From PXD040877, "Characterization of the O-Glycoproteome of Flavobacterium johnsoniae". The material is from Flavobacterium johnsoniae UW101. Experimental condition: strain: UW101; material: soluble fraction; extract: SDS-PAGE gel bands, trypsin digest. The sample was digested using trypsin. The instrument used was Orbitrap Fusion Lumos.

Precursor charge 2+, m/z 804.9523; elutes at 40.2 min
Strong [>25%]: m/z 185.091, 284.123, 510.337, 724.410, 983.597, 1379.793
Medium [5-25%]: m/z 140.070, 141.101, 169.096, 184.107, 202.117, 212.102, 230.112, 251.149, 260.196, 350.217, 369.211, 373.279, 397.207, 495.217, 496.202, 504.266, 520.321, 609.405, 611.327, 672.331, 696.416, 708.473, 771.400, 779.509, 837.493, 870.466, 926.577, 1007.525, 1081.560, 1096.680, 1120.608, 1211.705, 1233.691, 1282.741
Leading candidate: QTPADIGFAVVHILK - 0.99
Modifications: none
Molecular formula: C75H121N19O20
Calculated monoisotopic mass: 1607.9035 Da
Precursor error: -8.4 ppm
Intensity explained: 66%
Backbone bonds with an ion: 12 of 14
Neutral mass: 1607.890 Da
Order taken from the database: Q1-T2, L14-K15
Peak identities:
141.101 → internal PA-28
169.096 → internal PA
202.117 → a2
212.102 → b2-18
230.112 → b2
251.149 → internal HI
260.196 → y2
284.123 → internal PAD
350.217 → internal VHI
373.279 → y3
397.207 → internal PADI
495.217 → b5-18
496.202 → b5-17
510.337 → y4
609.405 → y5
708.473 → y6
779.509 → y7
926.577 → y8
983.597 → y9
1081.560 → b11-18
1096.680 → y10
1211.705 → y11
1282.741 → y12
1379.793 → y13